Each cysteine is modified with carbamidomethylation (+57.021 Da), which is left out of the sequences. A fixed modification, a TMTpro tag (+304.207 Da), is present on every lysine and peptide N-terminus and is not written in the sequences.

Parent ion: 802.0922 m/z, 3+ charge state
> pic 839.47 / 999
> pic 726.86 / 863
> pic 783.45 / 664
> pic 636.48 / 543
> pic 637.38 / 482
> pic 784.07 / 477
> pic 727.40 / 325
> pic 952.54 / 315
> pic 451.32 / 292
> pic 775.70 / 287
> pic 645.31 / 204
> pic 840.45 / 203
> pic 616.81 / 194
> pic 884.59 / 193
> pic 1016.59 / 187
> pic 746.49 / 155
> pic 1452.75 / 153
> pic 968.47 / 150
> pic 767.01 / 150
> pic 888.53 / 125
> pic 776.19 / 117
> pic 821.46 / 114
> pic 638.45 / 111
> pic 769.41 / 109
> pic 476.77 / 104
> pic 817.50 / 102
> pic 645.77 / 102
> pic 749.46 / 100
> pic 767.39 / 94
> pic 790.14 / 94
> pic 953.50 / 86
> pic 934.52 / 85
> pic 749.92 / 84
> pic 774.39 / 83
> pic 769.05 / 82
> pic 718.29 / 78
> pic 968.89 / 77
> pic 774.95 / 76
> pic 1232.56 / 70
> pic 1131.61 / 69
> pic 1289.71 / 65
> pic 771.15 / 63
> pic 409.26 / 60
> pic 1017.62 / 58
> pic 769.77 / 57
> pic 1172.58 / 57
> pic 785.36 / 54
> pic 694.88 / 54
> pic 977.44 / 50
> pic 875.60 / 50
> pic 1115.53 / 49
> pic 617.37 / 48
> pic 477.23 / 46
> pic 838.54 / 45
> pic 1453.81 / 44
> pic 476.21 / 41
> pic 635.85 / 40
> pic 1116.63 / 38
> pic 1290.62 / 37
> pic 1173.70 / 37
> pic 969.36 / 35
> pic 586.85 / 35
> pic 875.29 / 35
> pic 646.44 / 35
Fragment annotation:
* 451.32 = y1 +K
* 839.47 = y4 +N(+0.98)SW
* 952.54 = y5 +I
* 476.77 = y5²⁺
* 1115.53 = y6 +Y
* 1172.58 = y7 +G
* 586.85 = y7²⁺
* 694.88 = y9²⁺ +DT
* 746.49 = b4
* 817.50 = b5 +A
* 888.53 = b6 +A
* 1016.59 = b7 +Q
* 1131.61 = b8 +D
* 1232.56 = b9 +T
* 616.81 = b9²⁺
* 1289.71 = b10 +G
* 645.31 = b10²⁺
* 1452.75 = b11 +Y
* 726.86 = b11²⁺
* 783.45 = b12²⁺ +I
* 884.59 = b14²⁺ +N(+0.98)S
* 977.44 = b15²⁺ +W
* 934.52 = y5-H2O
* 749.92 = y10-H2O²⁺
* 785.36 = y11-H2O²⁺
* 636.48 = b10-H2O²⁺
* 774.39 = b12-H2O²⁺
* 875.60 = b14-H2O²⁺
* 968.47 = b15-H2O²⁺
* 840.45 = y4 isotope
* 953.50 = y5 isotope
* 1017.62 = b7 isotope
* 1116.63 = y6 isotope
* 1173.70 = y7 isotope
* 1290.62 = b10 isotope
* 1453.81 = b11 isotope
Leading candidate: VQDVAAQDTGYIN(+0.98)SWK [0.90]
Mods: deamidation on N13; Formula: C95[13C]14H168N22[15N]4O34; Calculated monoisotopic mass: 2403.2567 Da; Precursor mass error: -0.8 ppm; Share of listed intensity explained: 66%; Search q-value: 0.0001; Neutral mass: 2403.255 Da

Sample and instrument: Sample from Streptomyces formicae. The proteins were cleaved with trypsin. Setup: Orbitrap Eclipse, CID. Fragments were measured at unit resolution, so match them within 0.5 m/z.